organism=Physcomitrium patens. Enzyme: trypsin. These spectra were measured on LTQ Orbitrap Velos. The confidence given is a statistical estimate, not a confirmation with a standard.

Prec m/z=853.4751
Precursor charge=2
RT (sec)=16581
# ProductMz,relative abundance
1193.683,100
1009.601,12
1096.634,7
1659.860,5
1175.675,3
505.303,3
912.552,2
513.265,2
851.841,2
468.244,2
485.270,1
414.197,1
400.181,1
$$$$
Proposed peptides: {"VADNLPSPPEVVSLLR": 0.90}
Mods: none
Elemental formula: C76H128N20O24
Theoretical neutral mass: 1704.9410 Da
Precursor mass error: -3.2 ppm
Bond coverage: 5 of 15
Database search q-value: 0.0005
Protein match: Glucan endo-1,3-beta-D-glucosidase (LOC112294224, A9RSU6)
Position in protein: 39-54
Protein's organism: Physcomitrium patens
Order not shown by the fragments: V1-N4, P9-R16
Assigned peaks:
ion	m/z
b4	400.18
internal ADNL	414.20
a5	485.27
y9++	505.30
b5	513.27
y8	912.55
y9	1009.60
y10	1096.63
y11-H2O	1175.68
y11	1193.68